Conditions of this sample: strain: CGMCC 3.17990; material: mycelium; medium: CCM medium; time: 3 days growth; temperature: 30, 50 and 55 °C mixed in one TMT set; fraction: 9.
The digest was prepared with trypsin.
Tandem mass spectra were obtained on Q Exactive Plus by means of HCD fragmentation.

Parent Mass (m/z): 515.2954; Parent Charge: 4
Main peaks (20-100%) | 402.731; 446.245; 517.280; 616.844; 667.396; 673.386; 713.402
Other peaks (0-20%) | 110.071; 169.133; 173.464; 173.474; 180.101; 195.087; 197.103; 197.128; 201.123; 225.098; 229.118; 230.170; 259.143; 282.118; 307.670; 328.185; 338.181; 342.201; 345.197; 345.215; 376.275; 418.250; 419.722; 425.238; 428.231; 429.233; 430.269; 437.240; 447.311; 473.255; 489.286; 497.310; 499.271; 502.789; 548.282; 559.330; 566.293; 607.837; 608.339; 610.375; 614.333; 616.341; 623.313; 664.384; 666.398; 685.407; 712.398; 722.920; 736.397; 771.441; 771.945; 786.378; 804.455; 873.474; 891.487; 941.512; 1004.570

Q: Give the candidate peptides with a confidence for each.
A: [+229.1629]-DTAPVIDLLSHGYAK[+229.1629], probability 0.99

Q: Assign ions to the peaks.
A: 376.275: y1 | 447.311: y2 | 610.375: y3 | 667.396: y4 | 804.455: y5 | 402.731: y5^2 | 891.487: y6 | 1004.570: y7 | 502.789: y7^2 | 559.330: y8^2 | 616.844: y9^2 | 673.386: y10^2 | 722.920: y11^2 | 771.441: y12^2 | 345.197: b1 | 446.245: b2 | 517.280: b3 | 614.333: b4 | 713.402: b5 | 941.512: b7 | 873.474: y6-18 | 437.240: y6-18^2 | 607.837: y9-18^2 | 664.384: y10-18^2 | 428.231: b2-18 | 499.271: b3-18 | 418.250: a2 | 489.286: a3 | 685.407: a5 | 169.133: internal-PV-28 | 195.087: internal-HG | 197.103: internal-SH-28 | 197.128: internal-PV | 201.123: internal-LS | 225.098: internal-SH | 229.118: internal-ID | 282.118: internal-SHG | 328.185: internal-VID | 338.181: internal-LSH | 342.201: internal-IDL | 425.238: internal-PVID | 429.233: internal-DLLS | 110.071: H immonium | 230.170: tag ion | 608.339: y9-18^2 M+1 | 771.945: y12^2 M+1

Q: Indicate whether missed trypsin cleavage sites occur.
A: No missed sites.